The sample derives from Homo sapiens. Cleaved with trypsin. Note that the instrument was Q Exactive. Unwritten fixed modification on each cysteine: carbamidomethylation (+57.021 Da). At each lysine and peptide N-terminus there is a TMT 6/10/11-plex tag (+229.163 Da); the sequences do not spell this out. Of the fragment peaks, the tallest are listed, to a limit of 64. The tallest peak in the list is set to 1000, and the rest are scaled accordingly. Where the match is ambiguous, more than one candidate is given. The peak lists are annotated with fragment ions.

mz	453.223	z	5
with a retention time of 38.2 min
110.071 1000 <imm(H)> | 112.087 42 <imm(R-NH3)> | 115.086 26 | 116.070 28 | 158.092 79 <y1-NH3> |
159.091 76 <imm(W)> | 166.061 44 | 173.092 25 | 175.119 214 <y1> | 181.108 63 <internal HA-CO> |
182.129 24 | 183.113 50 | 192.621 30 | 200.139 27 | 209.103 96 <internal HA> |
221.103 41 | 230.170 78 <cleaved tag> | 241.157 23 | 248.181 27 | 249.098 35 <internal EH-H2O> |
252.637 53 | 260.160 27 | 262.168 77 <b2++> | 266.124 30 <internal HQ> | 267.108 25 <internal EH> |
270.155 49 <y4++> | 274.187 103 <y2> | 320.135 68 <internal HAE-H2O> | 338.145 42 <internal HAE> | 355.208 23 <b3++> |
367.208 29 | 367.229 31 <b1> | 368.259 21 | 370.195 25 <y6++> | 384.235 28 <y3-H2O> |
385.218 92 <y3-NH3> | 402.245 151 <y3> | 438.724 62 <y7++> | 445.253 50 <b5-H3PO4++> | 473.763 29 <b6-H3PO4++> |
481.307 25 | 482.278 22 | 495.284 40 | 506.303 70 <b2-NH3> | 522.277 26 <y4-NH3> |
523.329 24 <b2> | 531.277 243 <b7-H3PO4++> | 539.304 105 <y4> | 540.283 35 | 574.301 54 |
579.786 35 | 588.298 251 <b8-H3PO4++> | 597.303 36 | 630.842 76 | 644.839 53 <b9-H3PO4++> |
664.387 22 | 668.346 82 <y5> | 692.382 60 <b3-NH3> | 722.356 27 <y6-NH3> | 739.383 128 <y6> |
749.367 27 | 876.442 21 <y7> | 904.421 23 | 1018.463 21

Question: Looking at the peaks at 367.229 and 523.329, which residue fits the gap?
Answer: The step is 156.100; arginine (R) has residue mass 156.101 and matches it.

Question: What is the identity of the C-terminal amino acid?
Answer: Arginine, i.e. R.

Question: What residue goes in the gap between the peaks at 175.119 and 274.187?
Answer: Between the peaks lies a gap of 99.068, matching valine (V), for which the residue mass is 99.068.

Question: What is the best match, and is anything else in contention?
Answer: HRWPT(+79.97)GDNIHAEHQVR
Confidence: almost certain, 99%

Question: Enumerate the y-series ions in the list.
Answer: y1, y2, y3, y4, y5, y6 and y7.

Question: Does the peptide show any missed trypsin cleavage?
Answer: 1 left uncut: after R2.

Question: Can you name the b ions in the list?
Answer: b1, b2 and b3.

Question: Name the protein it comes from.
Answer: Pumilio homolog 1 (PUM1, Q14671), residues 108 to 123.